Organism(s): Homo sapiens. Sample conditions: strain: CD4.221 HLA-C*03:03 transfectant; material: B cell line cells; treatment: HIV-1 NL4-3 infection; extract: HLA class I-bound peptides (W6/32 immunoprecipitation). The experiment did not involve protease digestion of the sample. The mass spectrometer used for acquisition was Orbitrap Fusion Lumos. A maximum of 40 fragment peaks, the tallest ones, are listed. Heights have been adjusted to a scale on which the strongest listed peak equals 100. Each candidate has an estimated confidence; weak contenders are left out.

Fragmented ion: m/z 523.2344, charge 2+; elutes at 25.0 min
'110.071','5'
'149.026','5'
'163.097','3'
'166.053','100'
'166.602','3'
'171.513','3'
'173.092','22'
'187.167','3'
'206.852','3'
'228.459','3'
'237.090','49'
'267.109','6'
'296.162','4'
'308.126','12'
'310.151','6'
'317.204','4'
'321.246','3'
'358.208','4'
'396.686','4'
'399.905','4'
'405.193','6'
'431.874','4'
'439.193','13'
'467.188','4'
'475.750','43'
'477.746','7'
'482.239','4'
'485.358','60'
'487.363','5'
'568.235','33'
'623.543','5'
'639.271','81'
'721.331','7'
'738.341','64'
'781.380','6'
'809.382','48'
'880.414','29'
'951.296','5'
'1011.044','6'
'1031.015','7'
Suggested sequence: ATHEEAVAAM[Oxidation] - 0.99
Modified residues: oxidation on M10 | Chemical formula: C42H68N12O17S | Protein: Heterogeneous nuclear ribonucleoprotein F (HNRNPF, P52597) | Protein positions: 336-345 | Observed mass: 1044.454 Da | Order not shown by the fragments: A1-T2
Annotated peaks: [(166.053, "y1"), (639.271, "b6"), (738.341, "b7"), (237.090, "y2"), (809.382, "b8"), (568.235, "b5"), (880.414, "b9"), (173.092, "b2"), (439.193, "b4"), (308.126, "y3"), (310.151, "b3"), (267.109, "internal-HE"), (781.380, "a8"), (405.193, "b8(2+)"), (110.071, "immonium H"), (467.188, "internal-HEEA")]